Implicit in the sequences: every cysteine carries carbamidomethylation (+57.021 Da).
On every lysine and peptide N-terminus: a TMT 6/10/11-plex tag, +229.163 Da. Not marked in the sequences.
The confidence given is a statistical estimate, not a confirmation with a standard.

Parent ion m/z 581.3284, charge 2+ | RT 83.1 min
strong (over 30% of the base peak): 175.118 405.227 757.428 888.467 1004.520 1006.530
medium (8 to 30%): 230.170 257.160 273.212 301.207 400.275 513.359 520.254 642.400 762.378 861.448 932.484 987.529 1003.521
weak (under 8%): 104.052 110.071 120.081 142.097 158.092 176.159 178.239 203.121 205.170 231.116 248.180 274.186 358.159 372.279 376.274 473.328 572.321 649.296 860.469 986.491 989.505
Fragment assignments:
y1: 175.118
y2: 274.186
y3: 405.227
y4: 520.254
y5: 649.296
y6: 762.378
y7: 861.448
b1: 301.207
b2: 400.275
b3: 513.359
b4: 642.400
b5: 757.428
b6: 888.467
b7: 987.529
y1-NH3: 158.092
y2-NH3: 257.160
a1: 273.212
a2: 372.279
a6: 860.469
precursor-H2O^2: 572.321
internal MV-CO: 203.121
internal MV: 231.116
internal LED: 358.159
imm M: 104.052
cleaved tag: 230.170
Top hit: AVLEDMVR (99%)
Mods: only the fixed ones | Molecular formula: C47[13C]4H89N12[15N]O15S | Calculated monoisotopic mass: 1160.6426 Da | Precursor error: -0.3 ppm | Share of listed intensity explained: 75% | Backbone bonds with an ion: 7 of 7 | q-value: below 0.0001 | Protein: Long-chain-fatty-acid--CoA ligase (ACSL1, A0ABI7X0R7) | Protein's organism: Felis catus

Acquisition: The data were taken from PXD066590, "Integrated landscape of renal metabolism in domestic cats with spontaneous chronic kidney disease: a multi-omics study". The sample derives from Felis catus. Recorded for this sample: material: kidney cortex. The enzyme used for digestion was trypsin. What were the spectra measured on? Orbitrap Fusion Lumos.